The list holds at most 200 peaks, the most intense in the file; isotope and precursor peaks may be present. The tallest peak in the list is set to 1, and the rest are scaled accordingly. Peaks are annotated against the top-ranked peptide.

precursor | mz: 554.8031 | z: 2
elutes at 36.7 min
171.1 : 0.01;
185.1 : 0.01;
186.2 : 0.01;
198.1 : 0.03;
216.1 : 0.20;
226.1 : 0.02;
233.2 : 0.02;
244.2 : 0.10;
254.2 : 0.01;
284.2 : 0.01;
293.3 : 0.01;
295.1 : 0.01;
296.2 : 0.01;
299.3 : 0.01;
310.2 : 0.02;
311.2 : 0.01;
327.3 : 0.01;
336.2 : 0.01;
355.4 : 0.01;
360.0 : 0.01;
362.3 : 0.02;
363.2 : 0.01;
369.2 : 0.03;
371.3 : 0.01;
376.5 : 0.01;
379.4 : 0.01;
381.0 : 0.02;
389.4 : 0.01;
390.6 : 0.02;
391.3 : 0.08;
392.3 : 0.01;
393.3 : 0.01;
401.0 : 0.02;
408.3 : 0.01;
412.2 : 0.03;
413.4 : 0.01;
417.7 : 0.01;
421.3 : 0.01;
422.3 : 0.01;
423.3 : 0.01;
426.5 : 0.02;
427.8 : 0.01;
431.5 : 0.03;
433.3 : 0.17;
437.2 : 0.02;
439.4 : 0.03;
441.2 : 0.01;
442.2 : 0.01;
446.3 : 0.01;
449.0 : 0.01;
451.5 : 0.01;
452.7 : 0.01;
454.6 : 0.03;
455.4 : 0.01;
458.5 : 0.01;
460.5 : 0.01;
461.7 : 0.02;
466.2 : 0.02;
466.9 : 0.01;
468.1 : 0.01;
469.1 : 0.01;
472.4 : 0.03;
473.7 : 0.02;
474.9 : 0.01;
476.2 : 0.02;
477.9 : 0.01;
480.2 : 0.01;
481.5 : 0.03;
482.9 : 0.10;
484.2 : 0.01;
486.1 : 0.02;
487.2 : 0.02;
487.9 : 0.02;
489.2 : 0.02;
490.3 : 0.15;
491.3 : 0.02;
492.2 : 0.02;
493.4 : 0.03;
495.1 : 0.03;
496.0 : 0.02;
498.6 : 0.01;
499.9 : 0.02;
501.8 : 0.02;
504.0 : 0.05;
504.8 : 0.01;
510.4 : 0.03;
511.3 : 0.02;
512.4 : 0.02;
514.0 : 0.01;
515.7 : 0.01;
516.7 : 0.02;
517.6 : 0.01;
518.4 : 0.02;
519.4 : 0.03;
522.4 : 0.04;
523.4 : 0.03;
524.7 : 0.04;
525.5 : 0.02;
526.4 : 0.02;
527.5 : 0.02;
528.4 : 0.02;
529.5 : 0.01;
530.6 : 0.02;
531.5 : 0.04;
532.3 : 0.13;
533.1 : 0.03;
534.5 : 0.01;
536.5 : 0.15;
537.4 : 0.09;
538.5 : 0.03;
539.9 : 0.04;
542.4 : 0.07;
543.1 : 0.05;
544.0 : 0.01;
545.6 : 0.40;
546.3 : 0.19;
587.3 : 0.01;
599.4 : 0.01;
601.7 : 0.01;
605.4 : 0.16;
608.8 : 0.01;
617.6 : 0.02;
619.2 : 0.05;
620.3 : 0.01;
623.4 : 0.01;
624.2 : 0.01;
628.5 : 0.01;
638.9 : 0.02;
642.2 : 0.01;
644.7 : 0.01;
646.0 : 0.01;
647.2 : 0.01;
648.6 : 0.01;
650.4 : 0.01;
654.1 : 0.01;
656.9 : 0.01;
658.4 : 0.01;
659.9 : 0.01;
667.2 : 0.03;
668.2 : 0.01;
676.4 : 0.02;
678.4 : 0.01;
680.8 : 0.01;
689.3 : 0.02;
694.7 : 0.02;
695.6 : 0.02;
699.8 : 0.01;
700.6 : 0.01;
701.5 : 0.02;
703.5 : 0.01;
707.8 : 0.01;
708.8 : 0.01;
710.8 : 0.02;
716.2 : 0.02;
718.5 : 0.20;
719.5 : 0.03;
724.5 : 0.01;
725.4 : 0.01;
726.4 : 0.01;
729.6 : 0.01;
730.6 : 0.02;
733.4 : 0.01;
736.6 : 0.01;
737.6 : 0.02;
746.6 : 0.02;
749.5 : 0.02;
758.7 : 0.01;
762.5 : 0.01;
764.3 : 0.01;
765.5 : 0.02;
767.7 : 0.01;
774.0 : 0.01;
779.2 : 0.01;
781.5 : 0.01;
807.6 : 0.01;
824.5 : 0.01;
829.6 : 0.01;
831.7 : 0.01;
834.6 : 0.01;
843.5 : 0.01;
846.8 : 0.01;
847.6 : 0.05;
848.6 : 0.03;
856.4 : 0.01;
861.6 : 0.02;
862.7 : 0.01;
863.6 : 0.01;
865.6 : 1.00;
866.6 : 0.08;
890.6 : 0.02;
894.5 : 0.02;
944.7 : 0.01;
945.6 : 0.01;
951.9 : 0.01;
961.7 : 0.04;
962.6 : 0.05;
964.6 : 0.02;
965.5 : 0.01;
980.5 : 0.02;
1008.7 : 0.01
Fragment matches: y3 362.3, y4 490.3, y5 605.4, y6 718.5, y7 865.6, y7^2 433.3, y8^2 482.9, b2 244.2, b3 391.3, b7 861.6, b8 962.6, y4-H2O 472.4, y7-H2O 847.6, a2 216.1, precursor-H2O^2 545.6, b3 M+1 392.3, y4 M+1 491.3, b7 M+1 862.7, y7 M+1 866.6
Leading candidate: (cam)-SVFIDKNTK
Est. probability: 0.70
Alternatives: another sequence or form 0.30

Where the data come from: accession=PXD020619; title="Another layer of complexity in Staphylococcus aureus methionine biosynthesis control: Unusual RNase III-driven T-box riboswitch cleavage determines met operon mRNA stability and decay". This sample is of Staphylococcus aureus subsp. aureus str. Newman origin. Cleavage enzyme: trypsin. Acquired with CID fragmentation. Fragments were measured at unit resolution, so match them within 0.5 m/z.